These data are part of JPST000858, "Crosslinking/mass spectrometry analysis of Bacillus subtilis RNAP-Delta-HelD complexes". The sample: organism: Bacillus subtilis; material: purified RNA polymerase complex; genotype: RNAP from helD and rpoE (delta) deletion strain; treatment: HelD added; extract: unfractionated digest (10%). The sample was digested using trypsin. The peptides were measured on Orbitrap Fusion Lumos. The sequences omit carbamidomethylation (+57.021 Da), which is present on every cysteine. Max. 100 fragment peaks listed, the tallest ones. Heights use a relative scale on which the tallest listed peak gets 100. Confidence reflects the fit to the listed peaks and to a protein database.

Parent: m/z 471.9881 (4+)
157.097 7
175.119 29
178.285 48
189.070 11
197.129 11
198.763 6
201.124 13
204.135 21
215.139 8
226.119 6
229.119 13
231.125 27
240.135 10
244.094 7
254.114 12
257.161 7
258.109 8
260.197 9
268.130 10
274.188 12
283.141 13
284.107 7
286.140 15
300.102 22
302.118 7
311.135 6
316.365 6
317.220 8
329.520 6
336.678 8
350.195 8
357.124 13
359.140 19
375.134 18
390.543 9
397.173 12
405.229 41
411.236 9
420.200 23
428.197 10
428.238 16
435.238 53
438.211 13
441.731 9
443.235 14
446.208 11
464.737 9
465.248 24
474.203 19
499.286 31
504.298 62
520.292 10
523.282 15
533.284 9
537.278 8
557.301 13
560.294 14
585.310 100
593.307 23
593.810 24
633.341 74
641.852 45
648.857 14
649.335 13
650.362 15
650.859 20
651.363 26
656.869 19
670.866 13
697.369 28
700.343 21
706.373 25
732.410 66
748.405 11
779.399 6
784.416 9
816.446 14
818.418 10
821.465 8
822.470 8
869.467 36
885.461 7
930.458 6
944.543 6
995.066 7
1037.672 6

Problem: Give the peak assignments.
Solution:
y1+ +R 175.119
y2+ +V 274.188
y3+ +M 405.229
y4+ +V 504.298
y5+ +E 633.341
y6+ +V 732.410
y7+ +H 869.467
y7++ 435.238
y8++ +K 499.286
y2-NH3+ 257.161
b3-NH3+ 300.102
internal-GVE-H2O 268.130
internal-GVE 286.140
internal-HVEV 465.248

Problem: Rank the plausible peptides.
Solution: MQGVEIDDKHVEVMVR
Match probability: 99%
Other possibilities: -

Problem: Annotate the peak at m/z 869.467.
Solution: The signal at m/z 869.467 is annotated y7+: the last 7 residues (HVEVMVR), charge 1+.

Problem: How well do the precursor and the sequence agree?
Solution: Computed m/z 471.9881, giving 0.0 ppm error.

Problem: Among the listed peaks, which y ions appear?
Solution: y1, y2, y3, y4, y5, y6, y7 and y8.